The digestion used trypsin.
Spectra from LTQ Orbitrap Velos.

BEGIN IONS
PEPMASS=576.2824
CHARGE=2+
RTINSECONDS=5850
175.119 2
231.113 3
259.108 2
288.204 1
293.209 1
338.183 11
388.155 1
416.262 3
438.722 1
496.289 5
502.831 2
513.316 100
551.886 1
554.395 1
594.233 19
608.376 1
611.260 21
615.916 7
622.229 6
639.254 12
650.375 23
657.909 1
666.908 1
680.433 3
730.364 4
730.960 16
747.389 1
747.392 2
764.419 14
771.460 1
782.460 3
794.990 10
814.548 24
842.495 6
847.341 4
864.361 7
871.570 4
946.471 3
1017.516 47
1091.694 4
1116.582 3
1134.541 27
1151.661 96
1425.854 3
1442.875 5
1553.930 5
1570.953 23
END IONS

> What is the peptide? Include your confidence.
[Gln->pyro-Glu]-QFENHPQIR (confidence 0.99)

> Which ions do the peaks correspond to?
- 175.119: y1
- 231.113: a2
- 259.108: b2
- 288.204: y2
- 388.155: b3
- 416.262: y3
- 438.722: y7-NH3++
- 496.289: y4-NH3
- 513.316: y4
- 611.260: a5
- 622.229: b5-NH3
- 639.254: b5
- 650.375: y5
- 747.389: y6-NH3
- 764.419: y6
- 847.341: b7-NH3
- 864.361: b7

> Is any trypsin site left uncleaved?
No missed cleavages.